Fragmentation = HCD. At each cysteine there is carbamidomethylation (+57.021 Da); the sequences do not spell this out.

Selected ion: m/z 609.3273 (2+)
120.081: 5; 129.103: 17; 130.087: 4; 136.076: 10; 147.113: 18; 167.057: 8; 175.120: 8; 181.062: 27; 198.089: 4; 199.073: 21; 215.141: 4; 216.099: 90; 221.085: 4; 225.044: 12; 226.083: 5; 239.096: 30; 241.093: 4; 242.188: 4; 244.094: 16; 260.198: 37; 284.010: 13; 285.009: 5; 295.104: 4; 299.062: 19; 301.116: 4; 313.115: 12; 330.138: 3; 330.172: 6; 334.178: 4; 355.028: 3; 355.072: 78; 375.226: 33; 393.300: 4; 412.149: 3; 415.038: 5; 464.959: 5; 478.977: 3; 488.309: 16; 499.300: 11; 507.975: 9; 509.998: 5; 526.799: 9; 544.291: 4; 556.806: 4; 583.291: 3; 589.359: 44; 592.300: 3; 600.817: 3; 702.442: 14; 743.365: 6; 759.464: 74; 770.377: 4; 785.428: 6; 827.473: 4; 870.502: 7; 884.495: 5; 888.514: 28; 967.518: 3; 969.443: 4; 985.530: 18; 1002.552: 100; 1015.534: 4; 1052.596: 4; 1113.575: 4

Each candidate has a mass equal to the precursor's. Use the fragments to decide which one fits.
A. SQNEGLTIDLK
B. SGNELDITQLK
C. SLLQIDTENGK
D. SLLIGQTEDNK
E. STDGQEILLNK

It's A: SQNEGLTIDLK. Count the b and y ions that match: 10 for A, 2 for B, 1 for C, 1 for D and 1 for E.

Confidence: 99%
Peak assignments:
y1: 147.113
y2: 260.198
y3: 375.226
y4: 488.309
y5: 589.359
y6: 702.442
y7: 759.464
y8: 888.514
y9: 1002.552
b2: 216.099
y1-H2O: 129.103
y1-NH3: 130.087
y2-H2O: 242.188
y8-H2O: 870.502
y9-NH3: 985.530
y10-NH3: 1113.575
y10-H2O^2: 556.806
b2-H2O: 198.089
b2-NH3: 199.073
b3-NH3: 313.115
parent-NH3^2: 600.817
int. LT: 215.141
int. NE-H2O: 226.083
int. NE: 244.094
int. NEG: 301.116